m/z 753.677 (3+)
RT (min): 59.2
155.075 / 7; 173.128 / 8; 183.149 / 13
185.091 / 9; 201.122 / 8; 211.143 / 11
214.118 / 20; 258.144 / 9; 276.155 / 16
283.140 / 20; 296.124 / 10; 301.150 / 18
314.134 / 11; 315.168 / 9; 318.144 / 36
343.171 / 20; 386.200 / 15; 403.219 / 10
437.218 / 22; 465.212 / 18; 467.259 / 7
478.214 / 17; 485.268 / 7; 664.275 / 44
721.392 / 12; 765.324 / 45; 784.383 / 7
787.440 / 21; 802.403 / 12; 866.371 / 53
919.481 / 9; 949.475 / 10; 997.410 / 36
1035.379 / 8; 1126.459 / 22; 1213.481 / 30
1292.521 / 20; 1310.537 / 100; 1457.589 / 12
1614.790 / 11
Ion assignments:
  276.155 y2 +EK
  478.214 y4 +SD
  664.275 y6 +GE
  765.324 y7 +T
  866.371 y8 +T
  997.410 y9 +M
  1126.459 y10 +E
  1213.481 y11 +S
  1310.537 y12 +P
  214.118 b2 +VN
  301.150 b3 +S
  485.268 b5 +IA
  802.403 b8 +PGY
  949.475 b9 +F
  258.144 y2-H2O
  1292.521 y12-H2O
  283.140 b3-H2O
  467.259 b5-H2O
  173.128 int. SI-CO
  185.091 int. PS
  201.122 int. SI
  296.124 int. PSE-H2O
  314.134 int. PSE
  315.168 int. NSI
  318.144 int. PGY
  386.200 int. NSIA
  465.212 int. PGYF
Best hit: VNSIAPGYFPSEMTTGESDEK (high, 99%)
Mods: none
Intensity explained: 79%
Protein: Uncharacterized protein (SMACR_08508, A0A8S8ZRS7)
Residues: 225-245
Order not fixed by the main ion series: V1-N2, I4-A5, P6-Y8, G16-E17, S18-D19, E20-K21

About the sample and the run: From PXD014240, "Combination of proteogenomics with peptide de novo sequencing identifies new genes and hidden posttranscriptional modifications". Sample: Sordaria macrospora. Sample conditions: strain: R19027 (wild type); genotype: wild type; genome: PRJNA391581; material: mycelium; time: 7 days; medium: BMM liquid medium; method: trypsin digestion, pH 8. Cleavage enzyme: trypsin.